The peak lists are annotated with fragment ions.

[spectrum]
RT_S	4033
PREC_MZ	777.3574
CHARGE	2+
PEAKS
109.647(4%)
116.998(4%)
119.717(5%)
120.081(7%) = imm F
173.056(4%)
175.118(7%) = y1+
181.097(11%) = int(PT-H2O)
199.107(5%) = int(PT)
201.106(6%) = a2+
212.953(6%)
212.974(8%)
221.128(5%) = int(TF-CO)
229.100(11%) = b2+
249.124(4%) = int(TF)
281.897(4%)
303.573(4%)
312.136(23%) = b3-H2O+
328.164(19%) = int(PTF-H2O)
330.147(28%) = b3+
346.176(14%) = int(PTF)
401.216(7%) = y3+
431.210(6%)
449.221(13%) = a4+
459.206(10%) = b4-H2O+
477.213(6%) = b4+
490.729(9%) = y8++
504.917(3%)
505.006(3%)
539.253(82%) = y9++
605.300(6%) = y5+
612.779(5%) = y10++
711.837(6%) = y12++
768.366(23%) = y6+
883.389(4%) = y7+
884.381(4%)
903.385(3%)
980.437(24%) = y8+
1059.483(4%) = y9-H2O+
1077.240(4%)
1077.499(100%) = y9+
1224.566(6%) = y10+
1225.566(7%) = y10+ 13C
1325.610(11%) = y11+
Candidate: MPTFPPDYGFPER (confidence 99%)
Elemental formula: C73H100N16O20S; Precursor error: -1.2 ppm; Cleavages seen: 10 of 12; From protein: NADH dehydrogenase [ubiquinone] 1 beta subcomplex subunit 7 (NDUFB7, Q02368); Taxon: Bos taurus; Neutral mass: 1552.700 Da; Order taken from the database: G9-F10, P11-E12

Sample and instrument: Sample origin: Bos taurus. Conditions of this sample: strain: German Holstein; material: kidney cortex and medulla; medium: total mixed ration, 15% crude protein. Proteins were digested with trypsin. The experiment used Q Exactive HF as its mass spectrometer.